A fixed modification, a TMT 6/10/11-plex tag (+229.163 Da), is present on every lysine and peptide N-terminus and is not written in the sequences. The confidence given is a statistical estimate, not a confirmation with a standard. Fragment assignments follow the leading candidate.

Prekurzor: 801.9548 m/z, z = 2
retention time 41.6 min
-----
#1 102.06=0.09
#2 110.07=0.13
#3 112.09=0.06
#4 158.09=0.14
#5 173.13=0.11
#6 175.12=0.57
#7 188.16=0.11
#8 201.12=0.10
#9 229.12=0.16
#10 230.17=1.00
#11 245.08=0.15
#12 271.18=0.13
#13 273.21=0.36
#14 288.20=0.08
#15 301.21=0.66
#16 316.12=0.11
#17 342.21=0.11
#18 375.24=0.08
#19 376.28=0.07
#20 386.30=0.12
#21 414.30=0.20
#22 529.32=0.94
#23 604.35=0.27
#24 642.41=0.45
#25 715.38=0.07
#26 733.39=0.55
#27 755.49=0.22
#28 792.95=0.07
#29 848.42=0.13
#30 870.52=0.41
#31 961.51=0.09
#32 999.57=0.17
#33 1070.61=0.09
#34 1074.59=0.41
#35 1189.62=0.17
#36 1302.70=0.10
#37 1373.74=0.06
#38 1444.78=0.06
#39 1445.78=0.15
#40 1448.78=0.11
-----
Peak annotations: 102.06 Imm-E; 112.09 Imm-R-NH3; 158.09 y1-NH3; 173.13 internal SI-CO; 175.12 y1; 201.12 internal SI; 229.12 internal ID; 230.17 tag ion; 245.08 internal DE; 271.18 y2-NH3; 273.21 a1; 288.20 y2; 301.21 b1; 316.12 internal DEA; 342.21 internal IDL; 375.24 y3; 386.30 a2; 414.30 b2; 529.32 b3; 604.35 y6; 642.41 b4; 715.38 y7-H2O; 733.39 y7; 755.49 b5; 792.95 p-H2O²⁺; 848.42 y8; 870.52 b6; 961.51 y9; 999.57 b7; 1070.61 b8; 1074.59 y10; 1189.62 y11; 1302.70 y12
Match: AIDLIDEAASSIR
Assignment confidence: 99%
PTMs: only the fixed ones; Bond coverage: 11 of 12; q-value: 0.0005; Residues the ladder does not order: A9-S10

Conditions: The enzyme used for digestion was trypsin. The experiment used HCD for fragmentation.